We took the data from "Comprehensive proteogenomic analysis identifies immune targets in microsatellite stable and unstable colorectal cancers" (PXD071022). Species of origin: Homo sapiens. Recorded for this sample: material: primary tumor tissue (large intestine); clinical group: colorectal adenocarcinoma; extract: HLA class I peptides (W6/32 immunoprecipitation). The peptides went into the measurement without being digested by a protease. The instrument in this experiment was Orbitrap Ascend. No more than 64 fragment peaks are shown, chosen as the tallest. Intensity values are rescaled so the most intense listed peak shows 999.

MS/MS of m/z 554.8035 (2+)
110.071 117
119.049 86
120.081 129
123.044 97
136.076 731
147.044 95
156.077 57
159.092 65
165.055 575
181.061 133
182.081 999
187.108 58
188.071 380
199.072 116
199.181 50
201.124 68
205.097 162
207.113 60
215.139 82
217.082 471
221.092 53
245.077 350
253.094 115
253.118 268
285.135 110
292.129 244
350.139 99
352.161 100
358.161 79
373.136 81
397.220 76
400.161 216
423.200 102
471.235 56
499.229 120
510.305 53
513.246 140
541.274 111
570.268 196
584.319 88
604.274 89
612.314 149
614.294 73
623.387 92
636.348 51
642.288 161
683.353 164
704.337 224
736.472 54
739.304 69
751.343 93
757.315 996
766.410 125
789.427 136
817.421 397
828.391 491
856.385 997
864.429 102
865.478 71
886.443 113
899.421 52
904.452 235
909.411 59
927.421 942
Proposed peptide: DEQILLLQH
Confidence: 90%
PTMs: none
Molecular formula: C49H81N13O16
Intensity explained: 10%
Bond coverage: 6 of 8
Taxon: Homo sapiens
Fragment matches: 217.082 -> a2 | 245.077 -> b2 | 110.071 -> imm H | 623.387 -> y5 | 373.136 -> b3 | 397.220 -> y3 | 156.077 -> y1 | 736.472 -> y6 | 510.305 -> y4
Likely co-fragmented peptide: DEIFHDVAY/2 at m/z 554.75, with 182.081 -> y1 | 253.118 -> y2 | 358.161 -> b3 | 604.274 -> y5 | 642.288 -> b5 | 751.343 -> y6 | 757.315 -> b6 | 856.385 -> b7 | 864.429 -> y7 | 927.421 -> b8